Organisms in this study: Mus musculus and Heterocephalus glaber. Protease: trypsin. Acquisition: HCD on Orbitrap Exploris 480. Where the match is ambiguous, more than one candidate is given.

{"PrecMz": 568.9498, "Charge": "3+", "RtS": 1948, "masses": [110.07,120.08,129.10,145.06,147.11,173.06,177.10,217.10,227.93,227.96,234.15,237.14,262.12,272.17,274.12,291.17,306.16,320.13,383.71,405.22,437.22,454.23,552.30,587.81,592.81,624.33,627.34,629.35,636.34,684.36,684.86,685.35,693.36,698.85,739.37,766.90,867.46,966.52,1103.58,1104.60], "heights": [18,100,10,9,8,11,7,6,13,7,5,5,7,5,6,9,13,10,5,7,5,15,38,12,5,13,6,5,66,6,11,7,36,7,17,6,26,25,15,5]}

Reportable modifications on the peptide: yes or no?
Modifications to report: none.

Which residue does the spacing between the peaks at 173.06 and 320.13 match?
Observed 147.07, residue mass 147.07, matched to phenylalanine (F).

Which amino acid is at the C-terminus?
Lysine (K)

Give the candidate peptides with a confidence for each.
1. DGFNPAHVKDGLYGSK (prob. 99%)

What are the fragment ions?
120.08 [immonium F] | 636.34 [y12^2] | 552.30 [y10^2] | 693.36 [y13^2] | 867.46 [y8] | 966.52 [y9] | 110.07 [immonium H] | 739.37 [y7] | 454.23 [y4] | 1103.58 [y10] | 624.33 [y6] | 306.16 [internal PAH] | 587.81 [y11^2] | 173.06 [b2] | 684.86 [y13-17^2] | 129.10 [y1-18] | 320.13 [b3] | 291.17 [y3] | 145.06 [a2] | 147.11 [y1] | 405.22 [internal PAHV] | 262.12 [internal FN] | 627.34 [y12-18^2] | 766.90 [y14^2] | 684.36 [y13-18^2] | 234.15 [y2] | 237.14 [internal HV]

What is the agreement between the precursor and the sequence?
The computed m/z is 568.9495; the error is therefore +0.5 ppm.

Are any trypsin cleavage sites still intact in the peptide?
Yes, 1: after K9.

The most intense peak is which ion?
m/z: 120.08 | Ion: immonium F | Description: the immonium ion of phenylalanine

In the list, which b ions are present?
b2 and b3.